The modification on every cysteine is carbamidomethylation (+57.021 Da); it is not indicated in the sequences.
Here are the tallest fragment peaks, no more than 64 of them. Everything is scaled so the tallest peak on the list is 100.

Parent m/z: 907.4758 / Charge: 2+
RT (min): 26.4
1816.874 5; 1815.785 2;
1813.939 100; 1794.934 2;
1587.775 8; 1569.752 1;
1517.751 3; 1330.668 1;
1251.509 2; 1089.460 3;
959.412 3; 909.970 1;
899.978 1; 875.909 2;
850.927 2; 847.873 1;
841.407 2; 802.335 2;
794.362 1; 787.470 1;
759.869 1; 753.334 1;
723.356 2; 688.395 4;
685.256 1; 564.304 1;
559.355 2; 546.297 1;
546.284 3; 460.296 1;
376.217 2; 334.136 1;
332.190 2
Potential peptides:
* IIAADNGDAWVEVKGQK (confident)
Modified residues: none | Elemental formula: C80H128N22O26 | Calculated mass: 1812.9370 Da | Precursor error: +0.0 ppm | Share of listed intensity explained: 76% | Bonds covered: 10 of 16 | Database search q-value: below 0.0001 | From protein: Chaperone protein DnaK (dnaK, P0A6Z0) | Position in protein: 93-109 | Order not fixed by the main ion series: N6-A9, G15-K17
Peaks accounted for:
- precursor, 1813.94
- y_15, 1587.78
- y_6, 688.40
- y_16^2, 850.93
- b_9, 841.41
- y_13^2, 723.36
- y_3, 332.19
- y_5, 559.36
- y_4, 460.30
- y_7, 787.47
- y_15-H2O, 1569.75
- b_8-NH3, 753.33
- y_12, 1330.67

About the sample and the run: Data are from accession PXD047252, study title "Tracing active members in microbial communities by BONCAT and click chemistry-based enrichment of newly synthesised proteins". The study's record names Saccharomyces cerevisiae and Escherichia coli str. K-12 substr. W3110. Experimental condition: extract: newly synthesised protein eluate (amino acid-blocked streptavidin beads). The enzyme used for digestion was trypsin. These spectra were measured on Bruker Daltonics timsTOF series.